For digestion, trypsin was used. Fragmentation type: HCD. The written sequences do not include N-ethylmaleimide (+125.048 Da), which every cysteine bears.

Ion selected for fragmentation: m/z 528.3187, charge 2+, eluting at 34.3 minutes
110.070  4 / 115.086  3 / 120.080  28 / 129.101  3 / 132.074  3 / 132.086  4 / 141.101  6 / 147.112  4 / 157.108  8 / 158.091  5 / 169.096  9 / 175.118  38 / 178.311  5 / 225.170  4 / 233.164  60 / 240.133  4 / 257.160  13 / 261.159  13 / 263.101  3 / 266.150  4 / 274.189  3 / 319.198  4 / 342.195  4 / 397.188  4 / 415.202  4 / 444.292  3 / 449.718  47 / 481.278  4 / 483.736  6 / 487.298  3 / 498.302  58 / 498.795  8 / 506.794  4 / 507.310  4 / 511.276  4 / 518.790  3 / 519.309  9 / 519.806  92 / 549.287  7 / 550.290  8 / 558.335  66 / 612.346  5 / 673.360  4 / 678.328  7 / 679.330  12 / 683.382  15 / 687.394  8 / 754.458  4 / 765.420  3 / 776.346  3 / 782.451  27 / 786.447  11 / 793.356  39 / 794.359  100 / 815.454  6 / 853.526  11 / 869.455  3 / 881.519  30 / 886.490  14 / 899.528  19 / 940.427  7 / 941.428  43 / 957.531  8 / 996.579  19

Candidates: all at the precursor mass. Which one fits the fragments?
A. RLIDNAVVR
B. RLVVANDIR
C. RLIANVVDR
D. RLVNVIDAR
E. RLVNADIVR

Selected: A, RLIDNAVVR. The b and y ion matches total 13 for A, 4 for B, 5 for C, 4 for D and 6 for E.

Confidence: very high
What each peak is: 519.81 -> precursor-17^2, 558.34 -> y5, 498.30 -> b4, 175.12 -> y1, 881.52 -> b8, 782.45 -> b7, 899.53 -> y8, 683.38 -> b6, 257.16 -> y2-17, 786.45 -> y7, 853.53 -> a8, 519.31 -> precursor-18^2, 157.11 -> y1-18, 612.35 -> b5, 158.09 -> y1-17, 673.36 -> y6, 754.46 -> a7, 342.20 -> b6^2, 481.28 -> b4-17, 274.19 -> y2, 765.42 -> b7-17, 444.29 -> y4
Probably mixed in: LFDETETAK, charge 2, m/z 527.26; its peaks: 147.11 -> y1, 261.16 -> b2, 319.20 -> y3, 549.29 -> y5, 678.33 -> y6, 793.36 -> y7, 940.43 -> y8